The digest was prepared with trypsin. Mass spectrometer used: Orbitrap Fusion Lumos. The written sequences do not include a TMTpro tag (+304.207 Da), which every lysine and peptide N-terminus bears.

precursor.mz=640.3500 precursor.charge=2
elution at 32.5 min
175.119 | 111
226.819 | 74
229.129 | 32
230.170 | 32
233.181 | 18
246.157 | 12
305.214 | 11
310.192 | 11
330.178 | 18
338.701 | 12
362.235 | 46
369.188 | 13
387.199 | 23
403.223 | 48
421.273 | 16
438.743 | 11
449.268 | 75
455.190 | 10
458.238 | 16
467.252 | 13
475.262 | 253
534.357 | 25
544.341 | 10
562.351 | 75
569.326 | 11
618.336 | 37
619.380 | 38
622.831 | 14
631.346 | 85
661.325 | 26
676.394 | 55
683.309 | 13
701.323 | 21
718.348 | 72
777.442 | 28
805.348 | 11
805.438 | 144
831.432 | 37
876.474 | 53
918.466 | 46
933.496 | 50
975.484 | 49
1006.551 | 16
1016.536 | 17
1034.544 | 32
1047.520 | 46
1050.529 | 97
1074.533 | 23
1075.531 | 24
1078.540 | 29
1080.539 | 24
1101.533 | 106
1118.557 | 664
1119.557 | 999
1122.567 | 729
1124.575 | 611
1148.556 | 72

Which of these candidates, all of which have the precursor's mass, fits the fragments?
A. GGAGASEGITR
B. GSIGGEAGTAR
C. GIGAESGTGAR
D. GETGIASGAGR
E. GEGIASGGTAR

Option B: GSIGGEAGTAR. Compare the matched b and y ions: 3 for A, 15 for B, 6 for C, 4 for D and 7 for E.

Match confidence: 0.99
Peak identities: 175.119 y1, 246.157 y2, 475.262 y5, 661.325 y7, 718.348 y8, 831.432 y9, 918.466 y10, 362.235 b1, 449.268 b2, 562.351 b3, 676.394 b5, 805.438 b6, 876.474 b7, 933.496 b8, 1034.544 b9, 229.129 y2-17, 330.178 y3-17, 387.199 y4-17, 458.238 y5-17, 701.323 y8-17, 544.341 b3-18, 1016.536 b9-18, 421.273 a2, 534.357 a3, 777.442 a6, 1006.551 a9, 631.346 precursor-18(2+), 305.214 tag ion